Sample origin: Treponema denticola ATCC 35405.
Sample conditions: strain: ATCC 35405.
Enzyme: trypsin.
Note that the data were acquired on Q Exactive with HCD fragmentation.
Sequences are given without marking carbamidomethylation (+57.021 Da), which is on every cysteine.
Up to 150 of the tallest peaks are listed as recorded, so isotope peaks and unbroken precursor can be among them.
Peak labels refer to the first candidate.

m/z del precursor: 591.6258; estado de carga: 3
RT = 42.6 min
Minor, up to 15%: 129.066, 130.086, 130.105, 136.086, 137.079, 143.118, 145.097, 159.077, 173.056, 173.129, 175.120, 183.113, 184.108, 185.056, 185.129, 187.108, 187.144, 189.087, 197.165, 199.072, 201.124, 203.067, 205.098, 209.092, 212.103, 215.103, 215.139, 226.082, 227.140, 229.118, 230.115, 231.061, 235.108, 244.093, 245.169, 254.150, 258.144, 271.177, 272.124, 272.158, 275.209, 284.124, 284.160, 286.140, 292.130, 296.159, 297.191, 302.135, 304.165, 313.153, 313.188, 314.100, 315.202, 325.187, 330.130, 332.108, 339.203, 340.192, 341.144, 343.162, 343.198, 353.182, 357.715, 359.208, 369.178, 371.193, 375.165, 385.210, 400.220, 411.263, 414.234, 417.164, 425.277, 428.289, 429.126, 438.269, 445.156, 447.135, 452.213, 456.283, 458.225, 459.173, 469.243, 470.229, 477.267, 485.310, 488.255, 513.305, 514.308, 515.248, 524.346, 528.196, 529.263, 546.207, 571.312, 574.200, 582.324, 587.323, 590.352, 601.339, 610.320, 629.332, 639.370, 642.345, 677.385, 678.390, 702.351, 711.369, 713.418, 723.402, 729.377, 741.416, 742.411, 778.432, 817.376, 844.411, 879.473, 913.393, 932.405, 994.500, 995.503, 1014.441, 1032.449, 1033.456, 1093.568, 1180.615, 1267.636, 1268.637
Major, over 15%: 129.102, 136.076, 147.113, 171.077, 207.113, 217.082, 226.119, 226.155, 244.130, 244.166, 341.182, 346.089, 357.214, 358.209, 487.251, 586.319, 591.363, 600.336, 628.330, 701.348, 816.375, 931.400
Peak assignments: {"244.166": "y2", "129.102": "y1-18", "487.251": "y4", "358.209": "y3", "586.319": "y5", "701.348": "y6", "816.375": "y7", "357.214": "b3", "628.330": "b6", "226.155": "y2-18", "931.400": "y8", "217.082": "internal TD", "346.089": "internal DDD", "147.113": "y1", "341.182": "y3-17", "600.336": "a6", "244.130": "y4(2+)", "201.124": "a2", "231.061": "internal DD", "343.198": "internal DKV", "469.243": "y4-18", "229.118": "b2", "187.108": "internal VD-28", "189.087": "internal TD-28", "130.086": "y1-17", "272.124": "internal VDG", "741.416": "b7", "1032.449": "y9", "447.135": "internal TDDD", "456.283": "b4", "339.203": "b3-18", "203.067": "internal DD-28", "254.150": "internal GIT-18", "215.103": "internal VD", "458.225": "internal DKVD", "438.269": "b4-18", "629.332": "b6 M+1", "702.351": "y6 M+1", "571.312": "b5", "286.140": "internal DGI", "932.405": "y8 M+1", "332.108": "internal TDD", "610.320": "b6-18", "245.169": "y2 M+1", "385.210": "internal VDGI", "817.376": "y7 M+1", "713.418": "a7", "445.156": "internal DDDV", "187.144": "internal IT-28", "330.130": "internal DDV", "470.229": "y4-17", "587.323": "y5 M+1", "400.220": "internal KVDG", "244.093": "internal EN", "488.255": "y4 M+1", "199.072": "internal TD-18", "173.056": "internal DG", "1033.456": "y9 M+1", "913.393": "y8-18", "226.082": "internal EN-18", "212.103": "internal NP", "601.339": "a6 M+1", "272.158": "internal GIT", "343.162": "internal VEN", "459.173": "internal DDVE", "723.402": "b7-18", "215.139": "internal IT", "428.289": "a4", "130.105": "y1-18 M+1", "314.100": "internal TDD-18", "227.140": "y2-17", "184.108": "internal NP-28", "341.144": "internal ENP", "1014.441": "y9-18"}
Best hit: IDKVDGITDDDVENPK
Assignment confidence: 99%
Lower-ranked matches: none in contention
Precursor error: +4.5 ppm | Intensity explained: 63% | Cleavages seen: 14 of 15 | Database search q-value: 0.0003 | Protein's organism: Treponema denticola | Order not shown by the fragments: I1-D2
Probable co-eluting peptide: YAGTISSVDTTSISDKK/3 at m/z 591.64, with b2 235.108, y2 275.209, b3 292.130, y4 477.267, y5 590.352, y6 677.385, y7 778.432, y8 879.473, y9 994.500, y10 1093.568, y12 1267.636